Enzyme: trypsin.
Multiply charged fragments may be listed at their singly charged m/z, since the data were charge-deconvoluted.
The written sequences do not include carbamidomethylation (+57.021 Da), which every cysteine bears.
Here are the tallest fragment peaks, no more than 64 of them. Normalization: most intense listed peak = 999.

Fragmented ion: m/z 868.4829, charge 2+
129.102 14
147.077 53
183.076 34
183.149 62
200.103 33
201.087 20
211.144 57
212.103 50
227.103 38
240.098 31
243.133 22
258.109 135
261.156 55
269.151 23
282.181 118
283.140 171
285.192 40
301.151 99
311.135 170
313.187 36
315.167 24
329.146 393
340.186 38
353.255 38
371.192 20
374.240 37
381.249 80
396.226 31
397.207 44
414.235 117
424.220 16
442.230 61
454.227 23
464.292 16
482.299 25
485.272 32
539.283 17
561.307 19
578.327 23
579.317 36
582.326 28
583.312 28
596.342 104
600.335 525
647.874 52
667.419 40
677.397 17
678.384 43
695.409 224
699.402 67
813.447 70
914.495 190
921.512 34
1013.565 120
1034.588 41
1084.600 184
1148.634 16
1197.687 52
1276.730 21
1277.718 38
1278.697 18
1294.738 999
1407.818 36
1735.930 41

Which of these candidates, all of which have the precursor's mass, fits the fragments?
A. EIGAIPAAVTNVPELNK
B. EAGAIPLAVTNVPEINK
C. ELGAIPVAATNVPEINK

Answer B: EAGAIPLAVTNVPEINK.

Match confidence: almost certain, 99%
What each peak is: 129.102 is y1-H2O | 183.076 is b2-H2O | 183.149 is internal-IP-CO | 200.103 is internal-AGA | 201.087 is b2 | 211.144 is internal-IP | 227.103 is internal-PE | 240.098 is b3-H2O | 243.133 is internal-EI | 258.109 is b3 | 261.156 is y2 | 282.181 is internal-AIP | 301.151 is a4 | 311.135 is b4-H2O | 313.187 is internal-AGAI | 315.167 is internal-VTN | 329.146 is b4 | 340.186 is internal-PEI | 374.240 is y3 | 381.249 is internal-PLAV | 414.235 is a5 | 424.220 is b5-H2O | 442.230 is b5 | 454.227 is internal-PEIN | 482.299 is internal-PLAVT | 485.272 is y4-H2O | 539.283 is b6 | 582.326 is y5-H2O | 583.312 is y5-NH3 | 596.342 is internal-PLAVTN | 600.335 is y5 | 647.874 is y12²⁺ | 695.409 is y13-H2O²⁺ | 699.402 is y6 | 813.447 is y7 | 914.495 is y8 | 1013.565 is y9 | 1084.600 is y10 | 1197.687 is y11 | 1276.730 is y12-H2O | 1277.718 is y12-NH3 | 1294.738 is y12 | 1407.818 is y13